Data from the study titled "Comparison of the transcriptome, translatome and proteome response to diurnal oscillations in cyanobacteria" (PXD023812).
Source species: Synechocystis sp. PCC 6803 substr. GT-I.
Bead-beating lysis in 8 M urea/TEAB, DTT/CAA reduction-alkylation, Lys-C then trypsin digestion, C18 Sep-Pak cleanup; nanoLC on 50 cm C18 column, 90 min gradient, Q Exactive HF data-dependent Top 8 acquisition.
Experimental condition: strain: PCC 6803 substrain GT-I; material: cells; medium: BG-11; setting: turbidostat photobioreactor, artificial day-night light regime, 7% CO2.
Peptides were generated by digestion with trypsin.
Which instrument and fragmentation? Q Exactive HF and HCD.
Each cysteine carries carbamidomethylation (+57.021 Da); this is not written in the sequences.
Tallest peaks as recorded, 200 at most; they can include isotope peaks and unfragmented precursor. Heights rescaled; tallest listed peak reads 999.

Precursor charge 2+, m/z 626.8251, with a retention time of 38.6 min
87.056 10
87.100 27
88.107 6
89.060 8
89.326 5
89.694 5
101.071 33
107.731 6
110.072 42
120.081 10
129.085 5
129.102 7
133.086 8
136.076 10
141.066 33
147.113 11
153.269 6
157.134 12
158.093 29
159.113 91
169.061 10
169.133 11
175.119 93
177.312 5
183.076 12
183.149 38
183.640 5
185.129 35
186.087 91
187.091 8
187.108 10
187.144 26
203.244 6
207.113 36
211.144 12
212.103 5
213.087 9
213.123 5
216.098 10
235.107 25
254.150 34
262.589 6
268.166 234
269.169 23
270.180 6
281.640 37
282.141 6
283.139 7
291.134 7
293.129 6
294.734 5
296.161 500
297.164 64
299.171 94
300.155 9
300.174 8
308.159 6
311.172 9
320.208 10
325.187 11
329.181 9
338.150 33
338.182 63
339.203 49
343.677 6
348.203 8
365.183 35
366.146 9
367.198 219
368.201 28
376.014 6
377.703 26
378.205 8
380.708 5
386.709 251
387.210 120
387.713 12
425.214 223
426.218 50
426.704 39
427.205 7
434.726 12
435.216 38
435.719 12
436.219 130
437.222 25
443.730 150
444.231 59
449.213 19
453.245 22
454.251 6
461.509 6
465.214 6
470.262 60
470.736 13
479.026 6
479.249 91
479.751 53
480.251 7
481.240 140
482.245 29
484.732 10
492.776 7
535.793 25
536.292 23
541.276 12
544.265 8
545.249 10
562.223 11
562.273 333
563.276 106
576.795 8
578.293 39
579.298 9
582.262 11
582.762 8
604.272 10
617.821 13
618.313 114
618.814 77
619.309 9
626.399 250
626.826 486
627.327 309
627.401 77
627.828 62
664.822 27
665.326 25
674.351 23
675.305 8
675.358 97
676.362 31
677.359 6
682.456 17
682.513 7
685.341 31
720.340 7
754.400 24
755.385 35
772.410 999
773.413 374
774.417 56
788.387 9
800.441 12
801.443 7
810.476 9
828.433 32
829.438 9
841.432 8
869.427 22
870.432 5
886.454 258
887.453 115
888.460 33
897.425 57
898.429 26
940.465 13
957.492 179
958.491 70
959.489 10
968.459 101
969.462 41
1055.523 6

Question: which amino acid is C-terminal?
R, arginine.

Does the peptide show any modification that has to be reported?
Reportable modification: yes; cyclisation to pyroglutamate on the N-terminus.

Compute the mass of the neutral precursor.
(m/z − 1.00728) × 2 = 1251.636 Da.

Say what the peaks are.
772.410,y(6)
296.161,b(3)
626.826,prec^2+
773.413,y(6) isotope
562.273,y(4)
627.327,prec^2+ isotope
886.454,y(7)
386.709,y(6)^2+
268.166,a(3)
425.214,y(3)
367.198,b(4)
957.492,y(8)
443.730,y(7)^2+
481.240,b(5)
387.210,y(6)^2+ isotope
887.453,y(7) isotope
618.313,prec-NH3^2+
563.276,y(4) isotope
675.358,y(5)
299.171,int. IAN
175.119,y(1)
479.249,y(8)^2+
186.087,int. AN
618.814,prec-NH3^2+ isotope
958.491,y(8) isotope
297.164,b(3) isotope
338.182,y(2)
627.828,prec^2+ 2nd isotope
444.231,y(7)^2+ isotope
774.417,y(6) 2nd isotope
479.751,y(8)^2+ isotope
426.218,y(3) isotope
339.203,a(4)
110.072,imm H
578.293,b(6)
435.216,y(7)-NH3^2+
183.149,int. PL-CO
755.385,y(6)-NH3
185.129,int. AI
888.460,y(7) 2nd isotope
101.071,imm Q
828.433,b(8)
676.362,y(5) isotope
158.093,y(1)-NH3
482.245,b(5) isotope
368.201,b(4) isotope
377.703,y(6)-H2O^2+
535.793,y(9)^2+
754.400,y(6)-H2O
269.169,a(3) isotope
674.351,b(7)-NH3
536.292,y(9)^2+ isotope
869.427,y(7)-NH3
453.245,a(5)
617.821,prec-H2O^2+
940.465,y(8)-NH3
470.736,y(8)-NH3^2+
435.719,y(7)-NH3^2+ isotope
211.144,int. PL
800.441,a(8)
387.713,y(6)^2+ 2nd isotope
183.076,b(2)
434.726,y(7)-H2O^2+
157.134,int. AI-CO
325.187,int. NPL
87.056,imm N
545.249,y(4)-NH3
136.076,imm Y
959.489,y(8) 2nd isotope
579.298,b(6) isotope
829.438,b(8) isotope
187.091,int. AN isotope
348.203,int. PLH
544.265,y(4)-H2O
378.205,y(6)-H2O^2+ isotope
300.174,int. IAN isotope
801.443,a(8) isotope
480.251,y(8)^2+ 2nd isotope
283.139,int. ANP
677.359,y(5) 2nd isotope
454.251,a(5) isotope
870.432,y(7)-NH3 isotope
212.103,int. NP

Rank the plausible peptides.
(pyro)-QAIANPLHSYR (confidence 0.99)

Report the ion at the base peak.
The ion at m/z 772.410 is y(6), corresponding to the last 6 residues (PLHSYR), charge 1+.

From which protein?
Sensory transduction histidine kinase (slr0073, Q55788), residues 230 to 240.